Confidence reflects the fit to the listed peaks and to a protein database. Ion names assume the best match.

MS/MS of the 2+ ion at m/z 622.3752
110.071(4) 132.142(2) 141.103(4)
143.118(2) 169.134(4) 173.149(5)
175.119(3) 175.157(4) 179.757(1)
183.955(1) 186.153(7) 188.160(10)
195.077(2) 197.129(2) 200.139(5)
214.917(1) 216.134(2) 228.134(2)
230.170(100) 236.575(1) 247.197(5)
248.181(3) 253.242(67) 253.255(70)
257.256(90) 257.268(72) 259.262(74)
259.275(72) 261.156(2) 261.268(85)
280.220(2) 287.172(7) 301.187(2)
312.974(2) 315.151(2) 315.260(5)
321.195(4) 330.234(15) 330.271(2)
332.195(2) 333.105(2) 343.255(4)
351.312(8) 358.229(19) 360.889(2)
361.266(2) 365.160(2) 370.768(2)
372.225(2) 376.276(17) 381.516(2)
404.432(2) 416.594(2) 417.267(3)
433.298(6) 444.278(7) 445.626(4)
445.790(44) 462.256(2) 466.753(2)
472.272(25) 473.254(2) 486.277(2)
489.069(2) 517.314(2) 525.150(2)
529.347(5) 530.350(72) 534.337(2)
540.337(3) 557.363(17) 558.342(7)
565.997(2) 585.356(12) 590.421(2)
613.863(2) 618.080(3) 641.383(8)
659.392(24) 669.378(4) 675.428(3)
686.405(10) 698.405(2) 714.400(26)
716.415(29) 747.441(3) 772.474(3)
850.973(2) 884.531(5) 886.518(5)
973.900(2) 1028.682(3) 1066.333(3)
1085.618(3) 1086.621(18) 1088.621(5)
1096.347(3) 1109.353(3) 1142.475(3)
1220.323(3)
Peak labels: 376.276 -> y1 | 433.298 -> y2 | 530.350 -> y3 | 659.392 -> y4 | 772.474 -> y5 | 886.518 -> y6 | 358.229 -> b1 | 472.272 -> b2 | 585.356 -> b3 | 714.400 -> b4 | 641.383 -> y4-H2O | 321.195 -> y4-H2O(2+) | 330.234 -> a1 | 444.278 -> a2 | 557.363 -> a3 | 686.405 -> a4 | 613.863 -> prec-NH3(2+) | 230.170 -> intact tag
Match: (tmt)-QNIEPGK(tmt)
Confidence: 99%
Modifications: a TMT 6/10/11-plex tag on the N-terminus and a TMT 6/10/11-plex tag on K7
Monoisotopic mass: 1242.7338 Da
Share of listed intensity explained: 31%
Protein: Usherin (MGAL_10B001837, A0A8B6G9Z6)
Order taken from the database: none

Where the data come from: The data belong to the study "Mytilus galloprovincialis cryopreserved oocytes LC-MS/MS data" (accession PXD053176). The sample was sourced from Mytilus galloprovincialis. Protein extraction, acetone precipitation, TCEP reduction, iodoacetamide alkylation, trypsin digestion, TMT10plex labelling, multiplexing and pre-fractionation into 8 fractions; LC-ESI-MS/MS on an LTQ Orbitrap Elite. The enzyme used for digestion was trypsin. The experiment used LTQ Orbitrap Elite as its mass spectrometer.